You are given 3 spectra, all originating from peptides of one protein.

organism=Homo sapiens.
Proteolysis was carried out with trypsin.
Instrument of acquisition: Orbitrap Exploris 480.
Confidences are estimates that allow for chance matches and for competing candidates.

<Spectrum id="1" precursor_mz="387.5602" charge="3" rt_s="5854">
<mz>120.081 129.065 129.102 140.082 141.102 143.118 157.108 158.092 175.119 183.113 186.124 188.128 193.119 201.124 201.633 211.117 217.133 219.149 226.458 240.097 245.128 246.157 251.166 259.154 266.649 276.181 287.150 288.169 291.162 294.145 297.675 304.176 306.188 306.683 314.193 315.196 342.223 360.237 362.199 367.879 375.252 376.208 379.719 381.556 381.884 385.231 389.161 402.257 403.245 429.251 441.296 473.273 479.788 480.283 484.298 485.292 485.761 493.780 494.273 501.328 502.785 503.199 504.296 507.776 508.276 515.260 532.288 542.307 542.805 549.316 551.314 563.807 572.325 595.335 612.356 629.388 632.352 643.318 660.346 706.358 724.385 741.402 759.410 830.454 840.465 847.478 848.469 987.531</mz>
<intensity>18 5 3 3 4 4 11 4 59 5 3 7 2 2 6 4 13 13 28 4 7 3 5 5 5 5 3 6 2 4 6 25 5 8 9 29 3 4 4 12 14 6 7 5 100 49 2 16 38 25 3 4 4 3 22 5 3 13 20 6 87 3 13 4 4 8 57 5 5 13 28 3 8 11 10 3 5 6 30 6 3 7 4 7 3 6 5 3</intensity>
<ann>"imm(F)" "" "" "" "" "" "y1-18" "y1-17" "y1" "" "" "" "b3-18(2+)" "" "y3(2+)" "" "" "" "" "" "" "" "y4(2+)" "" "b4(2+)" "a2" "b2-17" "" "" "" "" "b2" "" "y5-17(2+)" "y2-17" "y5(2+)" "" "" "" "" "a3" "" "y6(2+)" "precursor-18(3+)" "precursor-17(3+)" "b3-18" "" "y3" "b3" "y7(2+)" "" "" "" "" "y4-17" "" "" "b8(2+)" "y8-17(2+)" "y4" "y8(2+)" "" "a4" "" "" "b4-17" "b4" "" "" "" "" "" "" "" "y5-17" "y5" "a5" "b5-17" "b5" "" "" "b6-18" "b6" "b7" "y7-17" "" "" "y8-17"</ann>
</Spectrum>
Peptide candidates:
1. RFVEQVARR	almost certain

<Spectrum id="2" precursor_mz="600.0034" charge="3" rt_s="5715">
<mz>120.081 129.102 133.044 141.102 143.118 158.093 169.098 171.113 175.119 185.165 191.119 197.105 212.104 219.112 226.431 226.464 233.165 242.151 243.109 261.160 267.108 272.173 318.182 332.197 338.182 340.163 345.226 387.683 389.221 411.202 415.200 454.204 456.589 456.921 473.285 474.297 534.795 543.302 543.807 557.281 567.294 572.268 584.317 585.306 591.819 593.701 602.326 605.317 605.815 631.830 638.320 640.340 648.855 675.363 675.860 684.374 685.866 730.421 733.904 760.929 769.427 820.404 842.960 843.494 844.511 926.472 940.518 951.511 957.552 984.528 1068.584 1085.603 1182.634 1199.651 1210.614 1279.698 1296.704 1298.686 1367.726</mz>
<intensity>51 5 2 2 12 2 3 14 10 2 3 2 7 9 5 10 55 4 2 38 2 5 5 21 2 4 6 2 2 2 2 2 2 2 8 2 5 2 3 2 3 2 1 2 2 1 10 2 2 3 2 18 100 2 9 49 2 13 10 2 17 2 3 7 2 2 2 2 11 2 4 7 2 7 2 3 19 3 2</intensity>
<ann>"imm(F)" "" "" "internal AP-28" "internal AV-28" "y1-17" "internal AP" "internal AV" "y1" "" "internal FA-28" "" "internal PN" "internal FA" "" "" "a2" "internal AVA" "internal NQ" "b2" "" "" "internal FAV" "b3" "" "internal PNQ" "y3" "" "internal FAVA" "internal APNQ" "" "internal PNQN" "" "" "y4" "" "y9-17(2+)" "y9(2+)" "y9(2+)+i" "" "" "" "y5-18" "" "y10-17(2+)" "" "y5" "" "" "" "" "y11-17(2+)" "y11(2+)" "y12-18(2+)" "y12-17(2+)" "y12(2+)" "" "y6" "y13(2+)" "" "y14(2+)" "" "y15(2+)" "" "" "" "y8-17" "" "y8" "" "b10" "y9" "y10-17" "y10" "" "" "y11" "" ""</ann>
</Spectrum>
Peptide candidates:
1. LFAVAPNQNLKEQGLR	almost certain

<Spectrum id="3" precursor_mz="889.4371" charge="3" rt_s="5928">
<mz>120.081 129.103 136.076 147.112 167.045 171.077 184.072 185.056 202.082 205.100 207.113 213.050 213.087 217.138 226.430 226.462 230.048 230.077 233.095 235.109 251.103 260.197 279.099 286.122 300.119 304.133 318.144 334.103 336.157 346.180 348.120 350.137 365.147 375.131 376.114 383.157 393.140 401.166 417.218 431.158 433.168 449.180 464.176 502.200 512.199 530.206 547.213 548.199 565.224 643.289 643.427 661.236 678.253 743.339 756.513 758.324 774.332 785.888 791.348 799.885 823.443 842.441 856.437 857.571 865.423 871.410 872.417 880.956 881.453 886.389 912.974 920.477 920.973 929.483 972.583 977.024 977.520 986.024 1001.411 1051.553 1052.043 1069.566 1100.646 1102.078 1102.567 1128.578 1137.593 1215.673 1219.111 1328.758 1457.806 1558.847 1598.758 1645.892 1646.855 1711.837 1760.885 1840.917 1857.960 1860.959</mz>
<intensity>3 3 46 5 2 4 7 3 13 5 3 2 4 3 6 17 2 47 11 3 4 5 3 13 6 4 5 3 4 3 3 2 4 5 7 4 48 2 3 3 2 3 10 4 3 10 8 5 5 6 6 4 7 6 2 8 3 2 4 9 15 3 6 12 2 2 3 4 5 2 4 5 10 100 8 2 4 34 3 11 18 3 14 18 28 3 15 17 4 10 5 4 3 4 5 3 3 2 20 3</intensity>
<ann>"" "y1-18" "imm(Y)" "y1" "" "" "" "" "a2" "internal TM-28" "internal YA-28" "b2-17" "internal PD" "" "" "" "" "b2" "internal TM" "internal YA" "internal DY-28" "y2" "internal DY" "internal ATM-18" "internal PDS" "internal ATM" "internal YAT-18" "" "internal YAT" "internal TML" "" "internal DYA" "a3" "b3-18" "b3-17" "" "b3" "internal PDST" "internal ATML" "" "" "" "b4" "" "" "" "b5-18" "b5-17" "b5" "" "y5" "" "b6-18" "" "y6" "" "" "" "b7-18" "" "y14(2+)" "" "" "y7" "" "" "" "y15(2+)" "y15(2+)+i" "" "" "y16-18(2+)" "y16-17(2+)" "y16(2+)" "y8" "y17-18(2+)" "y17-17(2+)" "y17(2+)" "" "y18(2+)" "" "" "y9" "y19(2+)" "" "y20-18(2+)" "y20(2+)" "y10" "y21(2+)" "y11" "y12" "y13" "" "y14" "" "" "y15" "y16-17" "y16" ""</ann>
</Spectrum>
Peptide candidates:
1. NDYATMLPDSTEIDQDTINRIIK	almost certain

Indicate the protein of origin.
Collagen alpha-2(VI) chain (COL6A2, P12110).

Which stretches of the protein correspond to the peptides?
LFAVAPNQNLKEQGLR (187-202), NDYATMLPDSTEIDQDTINRIIK (214-236), RFVEQVARR (854-862).

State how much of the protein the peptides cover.
A total of 48 of 1019 residues (5%).